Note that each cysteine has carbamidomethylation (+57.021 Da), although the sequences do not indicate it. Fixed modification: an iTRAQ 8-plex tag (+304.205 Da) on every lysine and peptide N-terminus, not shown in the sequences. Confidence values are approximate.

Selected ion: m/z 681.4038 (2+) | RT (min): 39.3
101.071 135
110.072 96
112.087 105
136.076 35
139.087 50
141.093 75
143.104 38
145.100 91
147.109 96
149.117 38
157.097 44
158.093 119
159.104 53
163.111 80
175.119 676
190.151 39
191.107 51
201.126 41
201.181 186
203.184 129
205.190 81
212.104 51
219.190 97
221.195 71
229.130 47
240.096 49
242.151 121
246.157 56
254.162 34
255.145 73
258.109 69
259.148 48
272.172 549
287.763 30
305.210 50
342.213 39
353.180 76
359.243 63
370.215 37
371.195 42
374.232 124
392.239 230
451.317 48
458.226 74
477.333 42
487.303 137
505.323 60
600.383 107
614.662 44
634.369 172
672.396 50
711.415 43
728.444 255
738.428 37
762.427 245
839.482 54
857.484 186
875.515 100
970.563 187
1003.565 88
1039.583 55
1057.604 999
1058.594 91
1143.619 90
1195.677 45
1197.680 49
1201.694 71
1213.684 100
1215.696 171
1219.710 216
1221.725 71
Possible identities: {"SLEQLQLAR": "near certain, 99%"}
Modified residues: only the fixed ones | Elemental formula: C52[13C]7H104N17[15N]O18 | Monoisotopic mass: 1360.7981 Da | Precursor mass error: -3.7 ppm | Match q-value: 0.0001 | Organism: Capra hircus
Annotation:
| m/z | ion |
|---|---|
| 101.071 | imm. Q |
| 112.087 | imm. R-NH3 |
| 158.093 | y1-NH3 |
| 175.119 | y1 |
| 229.130 | y2-NH3 |
| 246.157 | y2 |
| 305.210 | intact tag |
| 342.213 | y3-NH3 |
| 353.180 | int(LEQ-H2O) |
| 359.243 | y3 |
| 371.195 | int(LEQ) |
| 392.239 | b1 |
| 477.333 | a2 |
| 487.303 | y4 |
| 505.323 | b2 |
| 600.383 | y5 |
| 634.369 | b3 |
| 672.396 | precursor-H2O^2+ |
| 711.415 | y6-NH3 |
| 728.444 | y6 |
| 762.427 | b4 |
| 839.482 | y7-H2O |
| 857.484 | y7 |
| 875.515 | b5 |
| 970.563 | y8 |
| 1003.565 | b6 |

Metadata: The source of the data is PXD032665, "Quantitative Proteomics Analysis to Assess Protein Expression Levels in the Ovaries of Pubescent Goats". Organism(s): Capra hircus. Recorded for this sample: strain: Anhui white goat; material: ovary; itraq mix: prepubertal and pubertal ovaries. The peptides result from digestion with trypsin. The instrument was Q Exactive HF.